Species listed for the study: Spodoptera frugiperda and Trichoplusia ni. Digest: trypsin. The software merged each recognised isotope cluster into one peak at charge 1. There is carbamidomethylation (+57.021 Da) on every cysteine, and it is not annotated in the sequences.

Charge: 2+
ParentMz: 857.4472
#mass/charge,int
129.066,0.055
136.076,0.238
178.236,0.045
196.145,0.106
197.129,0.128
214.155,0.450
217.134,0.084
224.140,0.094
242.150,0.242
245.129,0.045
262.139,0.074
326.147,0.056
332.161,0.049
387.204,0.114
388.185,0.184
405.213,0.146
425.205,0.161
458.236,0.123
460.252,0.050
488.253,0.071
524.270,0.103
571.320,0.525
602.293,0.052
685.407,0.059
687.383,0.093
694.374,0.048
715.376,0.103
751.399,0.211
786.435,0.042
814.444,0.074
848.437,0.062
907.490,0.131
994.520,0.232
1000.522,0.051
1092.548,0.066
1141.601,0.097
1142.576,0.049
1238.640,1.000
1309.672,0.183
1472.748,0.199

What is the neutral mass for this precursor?
A neutral mass of 1712.880 Da follows from (m/z − 1.00728) × 2.

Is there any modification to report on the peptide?
Nope.

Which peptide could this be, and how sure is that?
QIYAPFSGVGGIVYDK (0.99)

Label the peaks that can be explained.
m/z 1238.64: y12
m/z 214.16: a2
m/z 242.15: b2
m/z 136.08: Y immonium
m/z 994.52: y10
m/z 751.40: y7
m/z 1472.75: y14
m/z 388.19: b3-NH3
m/z 1309.67: y13
m/z 425.21: y3
m/z 405.21: b3
m/z 907.49: y9
m/z 458.24: b4-H2O
m/z 387.20: b3-H2O
m/z 524.27: y4
m/z 1141.60: y11
m/z 224.14: b2-H2O
m/z 217.13: internal-PF-CO
m/z 262.14: y2
m/z 488.25: internal-PFSGV
m/z 848.44: precursor-H2O^2+
m/z 332.16: internal-YAP
m/z 694.37: y6
m/z 245.13: internal-PF